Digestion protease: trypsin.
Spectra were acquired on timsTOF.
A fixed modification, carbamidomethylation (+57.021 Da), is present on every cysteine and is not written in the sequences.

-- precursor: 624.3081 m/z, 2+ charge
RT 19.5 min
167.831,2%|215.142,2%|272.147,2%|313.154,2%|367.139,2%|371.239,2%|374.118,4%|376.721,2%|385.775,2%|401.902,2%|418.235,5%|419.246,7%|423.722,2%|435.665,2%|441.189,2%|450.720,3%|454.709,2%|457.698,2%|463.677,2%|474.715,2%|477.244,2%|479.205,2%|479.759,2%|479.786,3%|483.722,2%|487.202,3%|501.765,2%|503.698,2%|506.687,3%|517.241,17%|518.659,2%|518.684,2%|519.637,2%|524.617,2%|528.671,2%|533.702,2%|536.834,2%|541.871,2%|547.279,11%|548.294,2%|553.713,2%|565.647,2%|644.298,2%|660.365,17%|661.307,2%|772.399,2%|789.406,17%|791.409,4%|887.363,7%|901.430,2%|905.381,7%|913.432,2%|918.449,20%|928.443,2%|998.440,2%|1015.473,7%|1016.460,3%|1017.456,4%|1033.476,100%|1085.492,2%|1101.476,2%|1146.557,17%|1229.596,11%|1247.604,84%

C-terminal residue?
K, lysine.

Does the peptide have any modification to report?
No modification to report.

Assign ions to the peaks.
y_3 418.235, y_4 547.279, y_5 660.365, y_6 789.406, y_7 918.449, y_8 1033.476, y_8 2+ 517.241, y_9 1146.557, y_7-NH3 901.430, y_7-H2O 2+ 450.720, y_8-H2O 1015.473, precursor 1247.604, int. DEE 374.118, int. IDEE 487.202

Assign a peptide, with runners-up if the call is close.
TIDEELERDK
Certainty: firm
Other possibilities: none close

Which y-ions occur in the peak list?
y3, y4, y5, y6, y7, y8 and y9.

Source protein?
Thioredoxin-related transmembrane protein 2 (TMX2, Q2TBU2), residues 145 to 154.

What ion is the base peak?
That's y_8 at m/z 1033.476, in other words the last 8 residues (DEELERDK), charge 1+.